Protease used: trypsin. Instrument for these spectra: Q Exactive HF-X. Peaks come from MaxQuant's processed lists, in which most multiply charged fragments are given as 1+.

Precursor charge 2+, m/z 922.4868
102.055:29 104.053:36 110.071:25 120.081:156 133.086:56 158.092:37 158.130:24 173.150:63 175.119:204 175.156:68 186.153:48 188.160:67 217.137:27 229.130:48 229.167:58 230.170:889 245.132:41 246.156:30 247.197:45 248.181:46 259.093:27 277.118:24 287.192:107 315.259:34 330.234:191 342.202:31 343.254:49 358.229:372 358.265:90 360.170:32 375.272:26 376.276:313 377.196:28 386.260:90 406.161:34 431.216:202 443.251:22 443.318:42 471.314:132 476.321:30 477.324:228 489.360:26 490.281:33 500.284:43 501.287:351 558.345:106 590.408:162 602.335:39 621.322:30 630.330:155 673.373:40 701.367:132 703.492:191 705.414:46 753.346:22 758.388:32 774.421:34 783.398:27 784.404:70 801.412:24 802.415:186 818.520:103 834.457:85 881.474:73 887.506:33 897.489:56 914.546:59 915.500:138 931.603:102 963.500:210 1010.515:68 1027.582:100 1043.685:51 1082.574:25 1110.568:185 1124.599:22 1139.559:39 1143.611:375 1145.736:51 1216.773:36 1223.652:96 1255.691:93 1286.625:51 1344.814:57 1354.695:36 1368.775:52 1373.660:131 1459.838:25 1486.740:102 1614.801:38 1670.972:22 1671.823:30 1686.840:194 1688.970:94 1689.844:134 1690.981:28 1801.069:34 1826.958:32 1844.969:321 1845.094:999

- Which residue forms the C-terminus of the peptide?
  That is arginine (R).

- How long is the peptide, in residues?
  13 residues.

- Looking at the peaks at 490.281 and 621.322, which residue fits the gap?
  Observed 131.041, residue mass 131.040, matched to methionine (M).

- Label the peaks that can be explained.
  {"175.119": "y1 +R", "246.156": "y2 +A", "377.196": "y3 +M", "490.281": "y4 +L", "621.322": "y5 +M", "881.474": "y7 +FI", "1010.515": "y8 +E", "1139.559": "y9 +E", "1286.625": "y10 +F", "1373.660": "y11 +S", "1486.740": "y12 +L", "358.229": "b1 +[+229.1629]-Q", "471.314": "b2 +L", "558.345": "b3 +S", "705.414": "b4 +F", "834.457": "b5 +E", "963.500": "b6 +E", "1110.568": "b7 +F", "1223.652": "b8 +I", "1354.695": "b9 +M", "158.092": "y1-17", "229.130": "y2-17", "360.170": "y3-17", "330.234": "a1", "443.318": "a2", "1082.574": "a7", "406.161": "int(FEE)", "102.055": "imm(E)", "104.053": "imm(M)", "120.081": "imm(F)", "230.170": "tag ion"}

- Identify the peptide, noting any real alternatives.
  [+229.1629]-QLSFEEFIMLMAR
Est. probability: 0.99

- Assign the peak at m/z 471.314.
  m/z 471.314 = b2; the first 2 residues (QL), charge 1+.

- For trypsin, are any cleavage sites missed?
  Missed cleavages: none.